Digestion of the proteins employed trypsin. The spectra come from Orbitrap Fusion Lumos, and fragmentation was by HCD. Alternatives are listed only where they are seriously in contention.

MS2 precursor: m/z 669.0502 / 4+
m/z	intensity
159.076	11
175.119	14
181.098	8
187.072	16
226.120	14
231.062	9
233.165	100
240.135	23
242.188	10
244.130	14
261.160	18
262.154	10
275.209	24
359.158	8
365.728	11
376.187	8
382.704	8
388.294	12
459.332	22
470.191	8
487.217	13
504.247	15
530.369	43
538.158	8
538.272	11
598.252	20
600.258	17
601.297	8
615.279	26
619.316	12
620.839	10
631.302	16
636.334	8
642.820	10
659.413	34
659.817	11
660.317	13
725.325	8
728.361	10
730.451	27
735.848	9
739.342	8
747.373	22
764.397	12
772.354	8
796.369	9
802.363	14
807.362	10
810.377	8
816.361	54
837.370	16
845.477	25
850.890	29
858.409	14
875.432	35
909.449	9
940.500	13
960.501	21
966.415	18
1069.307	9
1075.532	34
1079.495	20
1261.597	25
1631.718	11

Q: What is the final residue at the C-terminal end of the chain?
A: K, lysine.

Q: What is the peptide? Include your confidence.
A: FIDKDQQPS(ph)GSEGEDDDAEAALKK (85%); alternatively something else (15%)

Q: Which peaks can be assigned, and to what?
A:
233.165 a2
530.369 y5
875.432 b7
659.413 y6
1075.532 y10
850.890 y17-98^2+
730.451 y7
1261.597 y12
845.477 y8
275.209 y2
747.373 b6
459.332 y4
960.501 y9
261.160 b2
600.258 y17^3+
187.072 int EG
631.302 y12^2+
226.120 int QP
858.409 b7-17
244.130 b4-17^2+
802.363 y16-98^2+
487.217 int DKDQ
388.294 y3
619.316 b5
538.272 y10^2+
365.728 y7^2+
159.076 int EG-28
242.188 int LK
231.062 int DD
739.342 y14^2+
376.187 b3
538.158 int PS(ph)GSE
601.297 b5-18
359.158 int DKD

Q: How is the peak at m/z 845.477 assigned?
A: Ion y8 is the peak at m/z 845.477: the last 8 residues (DAEAALKK), charge 1+.

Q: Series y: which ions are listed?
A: y2, y3, y4, y5, y6, y7, y8, y9, y10, y12, y14 and y17.